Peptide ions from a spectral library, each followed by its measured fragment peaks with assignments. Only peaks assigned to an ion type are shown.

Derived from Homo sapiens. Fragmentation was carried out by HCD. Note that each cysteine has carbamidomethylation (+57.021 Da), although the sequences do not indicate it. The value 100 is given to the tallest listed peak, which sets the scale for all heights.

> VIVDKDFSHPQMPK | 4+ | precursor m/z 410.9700
110.071	31	imm. H
120.081	13	imm. F
129.102	60	y1-H2O
130.086	10	y1-NH3
147.112	16	y1
185.164	100	a2
213.159	22	b2
226.118	39	PQ internal
226.153	12	y2-H2O
244.128	10	DK internal
244.165	42	y2
300.661	30	y5^2
357.157	23	PQM internal
359.156	9	DKD internal
375.205	13	y3
443.878	12	y11^3
476.902	21	y12^3
543.751	19	y9^2
600.316	72	y5
607.802	24	y10^2
665.314	34	y11^2
714.846	9	y12^2
824.406	10	y7
Confidence: good, 90%